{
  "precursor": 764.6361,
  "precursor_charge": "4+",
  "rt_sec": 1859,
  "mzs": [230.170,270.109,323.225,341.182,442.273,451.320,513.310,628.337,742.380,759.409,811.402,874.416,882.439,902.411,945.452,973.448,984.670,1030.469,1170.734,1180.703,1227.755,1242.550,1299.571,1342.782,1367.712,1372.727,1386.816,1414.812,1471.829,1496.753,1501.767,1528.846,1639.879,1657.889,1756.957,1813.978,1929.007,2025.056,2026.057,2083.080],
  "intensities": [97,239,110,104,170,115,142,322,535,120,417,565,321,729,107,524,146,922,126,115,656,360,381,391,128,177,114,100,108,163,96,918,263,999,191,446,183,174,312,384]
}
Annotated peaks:
m/z 451.320: y1 +K(+304.21)
m/z 984.670: y3 +TK(+304.21)
m/z 1170.734: y5 +GE
m/z 1227.755: y6 +G
m/z 1342.782: y7 +N(+0.98)
m/z 1471.829: y8 +E
m/z 1528.846: y9 +G
m/z 1657.889: y10 +E
m/z 1756.957: y11 +V
m/z 1813.978: y12 +G
m/z 1929.007: y13 +D
m/z 2026.057: y14 +P
m/z 2083.080: y15 +G
m/z 442.273: b1 +(+304.21)-H
m/z 513.310: b2 +A
m/z 628.337: b3 +D
m/z 742.380: b4 +N
m/z 902.411: b5 +C(+57.02)
m/z 973.448: b6 +A
m/z 1030.469: b7 +G
m/z 1242.550: b9 +PD
m/z 1299.571: b10 +G
m/z 1639.879: y10-H2O
m/z 874.416: a5
m/z 945.452: a6
m/z 270.109: internal GPD
Candidate: (+304.21)-HADNC(+57.02)AGPDGVEGEN(+0.98)GGETK(+304.21)K(+304.21)
Probability: 0.99
PTMs: a TMTpro tag on the N-terminus, carbamidomethylation on C5, deamidation on N15, a TMTpro tag on K20 and a TMTpro tag on K21 | Share of listed intensity explained: 82% | Bond coverage: 18 of 20 | Source protein: Transcriptional repressor CTCF (Ctcf, Q9R1D1) | Location: 573-593 | Species: Rattus norvegicus | Neutral mass: 3054.515 Da | Residues the ladder does not order: G17-E18, T19-K20

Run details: Sample origin: Rattus norvegicus. Enzyme: trypsin. The mass spectrometer was Q Exactive HF.